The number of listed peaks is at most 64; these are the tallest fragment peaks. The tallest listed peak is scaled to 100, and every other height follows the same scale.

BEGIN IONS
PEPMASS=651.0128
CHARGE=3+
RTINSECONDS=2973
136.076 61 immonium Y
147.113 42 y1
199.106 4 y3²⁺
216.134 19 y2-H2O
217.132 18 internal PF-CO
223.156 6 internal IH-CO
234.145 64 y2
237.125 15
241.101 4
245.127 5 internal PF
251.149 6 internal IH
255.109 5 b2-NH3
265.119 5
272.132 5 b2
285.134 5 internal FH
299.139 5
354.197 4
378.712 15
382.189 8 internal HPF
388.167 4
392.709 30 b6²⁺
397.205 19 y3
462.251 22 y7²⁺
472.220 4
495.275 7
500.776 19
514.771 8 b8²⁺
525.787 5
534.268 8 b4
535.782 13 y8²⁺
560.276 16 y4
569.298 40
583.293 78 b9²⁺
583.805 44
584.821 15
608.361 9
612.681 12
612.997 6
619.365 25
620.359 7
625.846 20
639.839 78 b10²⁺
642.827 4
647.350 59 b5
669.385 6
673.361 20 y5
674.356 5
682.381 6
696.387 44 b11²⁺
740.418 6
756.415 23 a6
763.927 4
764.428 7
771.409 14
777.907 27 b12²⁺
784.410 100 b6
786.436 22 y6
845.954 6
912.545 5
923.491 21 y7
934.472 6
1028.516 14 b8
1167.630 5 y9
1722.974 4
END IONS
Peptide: DRVYIHPFHLLYYSK 99%
Mods: none
Formula: C95H135N23O22
Monoisotopic mass: 1950.0152 Da
Share of listed intensity explained: 72%
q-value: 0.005
Source protein: Angiotensinogen (Agt, P01015)
Protein positions: 25-39
Taxon: Rattus norvegicus
Termini: one end was not made by the enzyme
Residues whose order the peaks leave open: D1-R2, V3-Y4

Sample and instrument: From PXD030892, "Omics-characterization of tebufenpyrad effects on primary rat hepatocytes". This sample is of Rattus norvegicus origin. Recorded for this sample: treatment: vehicle (DMSO); dose: 0 µM (1% DMSO); time: 24 h. For digestion, trypsin was used. The data come from Q Exactive.